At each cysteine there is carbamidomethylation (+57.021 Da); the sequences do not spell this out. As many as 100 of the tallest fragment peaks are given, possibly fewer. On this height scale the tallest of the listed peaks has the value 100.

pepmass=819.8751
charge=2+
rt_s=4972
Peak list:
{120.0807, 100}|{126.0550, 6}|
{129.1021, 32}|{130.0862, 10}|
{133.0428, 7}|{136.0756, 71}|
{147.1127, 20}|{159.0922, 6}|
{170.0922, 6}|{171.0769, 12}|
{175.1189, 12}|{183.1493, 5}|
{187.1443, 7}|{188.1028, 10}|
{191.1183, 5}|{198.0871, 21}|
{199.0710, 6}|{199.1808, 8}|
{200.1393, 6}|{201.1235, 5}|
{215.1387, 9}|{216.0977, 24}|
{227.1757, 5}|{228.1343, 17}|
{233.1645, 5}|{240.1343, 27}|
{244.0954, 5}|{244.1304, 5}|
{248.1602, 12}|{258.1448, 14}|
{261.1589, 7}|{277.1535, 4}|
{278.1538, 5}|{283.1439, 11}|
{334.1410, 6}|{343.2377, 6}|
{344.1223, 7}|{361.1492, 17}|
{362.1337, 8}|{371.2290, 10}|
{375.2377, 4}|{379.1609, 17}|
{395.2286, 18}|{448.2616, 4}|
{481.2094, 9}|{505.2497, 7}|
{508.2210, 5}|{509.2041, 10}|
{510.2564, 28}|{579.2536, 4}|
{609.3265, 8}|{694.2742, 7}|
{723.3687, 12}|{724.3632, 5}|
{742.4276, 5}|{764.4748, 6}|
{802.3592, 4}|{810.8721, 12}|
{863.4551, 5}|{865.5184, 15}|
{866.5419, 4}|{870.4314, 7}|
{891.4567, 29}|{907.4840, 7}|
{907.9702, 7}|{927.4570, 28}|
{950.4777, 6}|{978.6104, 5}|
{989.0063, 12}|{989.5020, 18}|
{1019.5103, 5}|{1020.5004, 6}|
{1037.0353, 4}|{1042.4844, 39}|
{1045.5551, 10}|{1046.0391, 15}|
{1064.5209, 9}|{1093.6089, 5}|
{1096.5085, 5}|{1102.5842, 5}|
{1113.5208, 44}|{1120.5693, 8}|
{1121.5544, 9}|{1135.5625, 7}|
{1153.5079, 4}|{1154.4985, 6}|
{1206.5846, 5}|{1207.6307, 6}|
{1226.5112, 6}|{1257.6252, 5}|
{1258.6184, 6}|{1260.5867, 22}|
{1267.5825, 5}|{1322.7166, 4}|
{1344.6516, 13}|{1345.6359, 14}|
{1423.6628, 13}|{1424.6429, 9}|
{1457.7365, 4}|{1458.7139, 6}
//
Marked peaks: 120.0807 -> Imm-F, 136.0756 -> Imm-Y, 1113.5208 -> y10, 1042.4844 -> y9, 129.1021 -> y1-H2O, 927.4570 -> y8, 510.2564 -> y4, 216.0977 -> b2, 1260.5867 -> y11, 198.0871 -> b2-H2O, 147.1127 -> y1, 395.2286 -> y3, 379.1609 -> b3, 361.1492 -> b3-H2O, 1423.6628 -> y12, 723.3687 -> y6, 248.1602 -> y2, 810.8721 -> prec-H2O(2+), 188.1028 -> a2, 130.0862 -> y1-NH3, 509.2041 -> b4-NH3, 362.1337 -> b3-NH3, 609.3265 -> y5, 870.4314 -> y7, 199.0710 -> b2-NH3, 1226.5112 -> b11-H2O, 334.1410 -> int FAD, 508.2210 -> b4-H2O, 579.2536 -> b5-H2O
Call: QSYFADGFNVDFTK (99%)
Modifications: none
Calculated monoisotopic mass: 1637.7362 Da
Mass error: -0.3 ppm
Intensity explained: 52%
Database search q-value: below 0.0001
Measured neutral mass: 1637.736 Da
Residues the ladder does not order: Q1-S2
Probably co-isolated: GSLIIYLDKISHTQPEEITFR (3+), giving 175.1189 -> y1, 258.1448 -> b3, 371.2290 -> b4, 891.4567 -> y7, 1019.5103 -> y8, 1120.5693 -> y9, 1257.6252 -> y10, 1344.6516 -> y11, 1457.7365 -> y12

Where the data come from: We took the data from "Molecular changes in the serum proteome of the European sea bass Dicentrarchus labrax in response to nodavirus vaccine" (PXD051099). The biological material was derived from Dicentrarchus labrax. Recorded for this sample: material: blood serum. Enzyme: trypsin. Measured on Orbitrap Exploris 480.